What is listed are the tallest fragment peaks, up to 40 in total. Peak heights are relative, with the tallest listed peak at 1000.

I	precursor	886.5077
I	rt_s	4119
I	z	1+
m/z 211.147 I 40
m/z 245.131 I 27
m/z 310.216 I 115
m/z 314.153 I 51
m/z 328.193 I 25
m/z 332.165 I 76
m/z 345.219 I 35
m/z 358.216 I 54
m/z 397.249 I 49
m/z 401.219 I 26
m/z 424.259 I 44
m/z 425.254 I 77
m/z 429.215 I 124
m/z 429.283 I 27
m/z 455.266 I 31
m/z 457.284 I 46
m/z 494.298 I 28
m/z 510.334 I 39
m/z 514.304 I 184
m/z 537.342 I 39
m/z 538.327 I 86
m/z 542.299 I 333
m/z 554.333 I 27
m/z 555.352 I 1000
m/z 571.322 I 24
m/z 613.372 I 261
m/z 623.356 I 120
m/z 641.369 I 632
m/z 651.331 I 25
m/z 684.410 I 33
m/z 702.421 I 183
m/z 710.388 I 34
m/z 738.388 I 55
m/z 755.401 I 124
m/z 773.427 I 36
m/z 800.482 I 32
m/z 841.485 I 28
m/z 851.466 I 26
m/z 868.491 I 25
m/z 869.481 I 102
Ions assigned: y5 at 555.352, y6 at 702.421, b3 at 332.165, b4 at 429.215, b5 at 542.299, b6 at 641.369, y5-NH3 at 538.327, b6-H2O at 623.356, b7-NH3 at 738.388, a4 at 401.219, a5 at 514.304, a6 at 613.372, prec-H2O at 868.491, prec-NH3 at 869.481, internal-PL at 211.147, internal-PF at 245.131, internal-PLV at 310.216, internal-FPL at 358.216, internal-PLVN at 424.259, internal-PFPL at 455.266, internal-FPLV at 457.284, internal-PFPLV at 554.333
Top candidate: SPFPLVNL
Reliability: 0.99
Alternatives: nothing close
Formula: C43H67N9O11; Calculated monoisotopic mass: 885.4960 Da; Mass error: +5.0 ppm; Explained intensity: 83%; Cleavages seen: 5 of 7; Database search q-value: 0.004; Protein's organism: Homo sapiens; Measured neutral mass: 885.500 Da; Residues the ladder does not order: S1-P2, N7-L8

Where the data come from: Origin (species): Homo sapiens. Sample conditions: material: pancreatic islets; clinical group: non-diabetic donor; treatment: none (untreated); extract: HLA class I-bound peptides (W6/32 immunoprecipitation). Measurement was carried out with no protease digestion. Instrument used: timsTOF SCP.